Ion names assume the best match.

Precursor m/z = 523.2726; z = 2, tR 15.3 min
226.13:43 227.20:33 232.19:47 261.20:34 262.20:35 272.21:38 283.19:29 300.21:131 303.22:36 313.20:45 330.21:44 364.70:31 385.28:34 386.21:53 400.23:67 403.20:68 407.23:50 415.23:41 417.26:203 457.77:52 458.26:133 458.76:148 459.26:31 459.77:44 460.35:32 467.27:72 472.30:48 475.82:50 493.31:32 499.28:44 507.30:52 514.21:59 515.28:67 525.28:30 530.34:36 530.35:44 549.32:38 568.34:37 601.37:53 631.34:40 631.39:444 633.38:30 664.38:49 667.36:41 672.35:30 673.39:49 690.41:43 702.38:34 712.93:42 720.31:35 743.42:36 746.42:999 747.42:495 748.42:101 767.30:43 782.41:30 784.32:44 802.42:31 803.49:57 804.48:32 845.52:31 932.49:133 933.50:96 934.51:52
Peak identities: y2 (232.19); y3 (303.22); y4 (417.26); y5 (530.35); y6 (631.39); y7 (746.42); y8 (932.49); b2 (300.21); b3 (415.23); b6 (743.42); y4-NH3 (400.23); a2 (272.21); a5 (601.37); y7 M+1 (747.42); y8 M+1 (933.50)
Top candidate: LWDTLNAGR (99%)
Formula: C46H72N14O14
Mass error: -4.4 ppm
Cleavages seen: 7 of 8
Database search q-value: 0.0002
Peptide ends: one end was not made by the enzyme
Residues whose order the peaks leave open: G8-R9

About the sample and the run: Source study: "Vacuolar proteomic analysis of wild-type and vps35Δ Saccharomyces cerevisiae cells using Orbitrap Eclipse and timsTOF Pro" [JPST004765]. The analysed material came from Saccharomyces cerevisiae. The sample: strain: BY4741; material: isolated vacuoles; genotype: wild type; time: stationary phase. Enzyme used for proteolysis: trypsin. MS2 resolution: low (0.5 m/z tolerance).